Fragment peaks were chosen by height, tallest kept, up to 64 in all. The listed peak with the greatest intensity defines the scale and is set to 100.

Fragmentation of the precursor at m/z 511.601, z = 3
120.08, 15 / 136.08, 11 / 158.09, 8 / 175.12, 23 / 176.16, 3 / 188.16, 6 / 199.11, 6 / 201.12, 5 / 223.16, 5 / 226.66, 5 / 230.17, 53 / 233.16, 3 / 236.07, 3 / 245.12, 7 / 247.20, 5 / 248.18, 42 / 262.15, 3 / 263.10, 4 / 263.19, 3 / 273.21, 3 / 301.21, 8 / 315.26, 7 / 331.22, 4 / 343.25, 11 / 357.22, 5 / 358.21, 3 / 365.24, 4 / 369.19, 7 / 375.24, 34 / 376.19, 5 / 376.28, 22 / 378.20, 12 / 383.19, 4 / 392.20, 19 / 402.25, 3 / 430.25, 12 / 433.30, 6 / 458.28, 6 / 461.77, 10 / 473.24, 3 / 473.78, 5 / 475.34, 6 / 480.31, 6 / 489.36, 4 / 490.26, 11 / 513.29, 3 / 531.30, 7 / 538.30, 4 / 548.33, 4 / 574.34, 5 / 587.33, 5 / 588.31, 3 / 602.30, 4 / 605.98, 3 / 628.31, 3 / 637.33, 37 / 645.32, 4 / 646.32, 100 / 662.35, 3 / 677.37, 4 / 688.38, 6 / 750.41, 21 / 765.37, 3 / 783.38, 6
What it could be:
#1 [TMT6plex]-AETDHLFDLSR - near certain
Formula: C64[13C]4H106N17[15N]O22
Intensity explained: 62%
Bond coverage: 10 of 10
Protein: DNA methyltransferase 1-associated protein 1 (DMAP1, Q9NPF5)
Position in protein: 155-165
Protein's organism: Homo sapiens
Measured neutral mass: 1531.781 Da
Stretches of unproven order: none
Annotation:
  175.12 y1 +R
  262.15 y2 +S
  375.24 y3 +L
  490.26 y4 +D
  637.33 y5 +F
  750.41 y6 +L
  301.21 b1 +[TMT6plex]-A
  430.25 b2 +E
  531.30 b3 +T
  646.32 b4 +D
  783.38 b5 +H
  392.20 b5++
  158.09 y1-NH3
  245.12 y2-NH3
  357.22 y3-H2O
  358.21 y3-NH3
  473.24 y4-NH3
  513.29 b3-H2O
  628.31 b4-H2O
  765.37 b5-H2O
  383.19 b5-H2O++
  273.21 a1
  402.25 a2
  201.12 internal LS
  263.10 internal FD
  376.19 internal LFD
  120.08 imm(F)
  230.17 cleaved tag

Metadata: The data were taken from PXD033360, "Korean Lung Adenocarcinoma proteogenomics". organism=Homo sapiens. Recorded for this sample: material: lung tissue; clinical group: never-smoker lung adenocarcinoma without EGFR or ALK alteration; extract: tryptic peptides, high-pH reversed-phase fraction, global proteome; fraction: 2. Proteolysis: trypsin. Instrument and fragmentation method: Q Exactive, HCD.